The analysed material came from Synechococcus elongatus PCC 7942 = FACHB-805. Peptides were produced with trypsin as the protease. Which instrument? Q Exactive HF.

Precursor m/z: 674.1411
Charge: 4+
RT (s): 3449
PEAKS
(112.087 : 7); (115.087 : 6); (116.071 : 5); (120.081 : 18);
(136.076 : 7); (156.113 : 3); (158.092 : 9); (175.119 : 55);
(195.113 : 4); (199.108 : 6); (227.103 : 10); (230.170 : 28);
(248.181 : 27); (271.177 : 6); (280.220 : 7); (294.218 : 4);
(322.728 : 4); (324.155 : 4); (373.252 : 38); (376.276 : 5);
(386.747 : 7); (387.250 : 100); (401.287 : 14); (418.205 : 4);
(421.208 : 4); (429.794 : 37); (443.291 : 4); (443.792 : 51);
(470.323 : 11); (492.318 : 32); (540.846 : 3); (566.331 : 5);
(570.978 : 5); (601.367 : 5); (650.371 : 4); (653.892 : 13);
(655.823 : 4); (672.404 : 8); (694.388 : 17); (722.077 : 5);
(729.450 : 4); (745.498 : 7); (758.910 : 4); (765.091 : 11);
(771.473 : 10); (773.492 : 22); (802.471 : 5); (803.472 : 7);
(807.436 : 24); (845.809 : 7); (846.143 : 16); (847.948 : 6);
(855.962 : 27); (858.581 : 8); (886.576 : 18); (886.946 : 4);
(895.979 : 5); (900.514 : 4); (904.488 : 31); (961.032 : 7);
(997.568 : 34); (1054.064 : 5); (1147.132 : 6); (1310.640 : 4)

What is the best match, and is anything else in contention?
[TMT6plex]-K[TMT6plex]GELPPPEFSRPEVAAELIR
Confidence in the match: 99%
Next best: none close

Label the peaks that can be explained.
* 112.087 = immonium R-NH3
* 120.081 = immonium F
* 158.092 = y1-NH3
* 175.119 = y1
* 195.113 = PP internal
* 199.108 = PE-CO internal
* 227.103 = PE internal
* 230.170 = intact tag
* 271.177 = y2-NH3
* 294.218 = b1++
* 322.728 = b2++
* 324.155 = PPE internal
* 387.250 = b3++
* 401.287 = y3
* 421.208 = PPPE internal
* 443.792 = b4++
* 492.318 = b5++
* 540.846 = b6++
* 566.331 = b11+++
* 570.978 = y15+++
* 601.367 = y5
* 653.892 = b8++
* 672.404 = y6
* 694.388 = y12++
* 722.077 = b16+++
* 745.498 = a3
* 758.910 = y13++
* 765.091 = b17+++
* 771.473 = y7
* 773.492 = b3
* 807.436 = y14++
* 855.962 = y15++
* 858.581 = a4
* 886.576 = b4
* 895.979 = y16-NH3++
* 900.514 = y8
* 904.488 = y16++
* 961.032 = y17++
* 997.568 = y9
* 1054.064 = y19++
* 1147.132 = b17++

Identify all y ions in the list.
y1, y3, y5, y6, y7, y8, y9, y12, y13, y14, y15, y16, y17 and y19.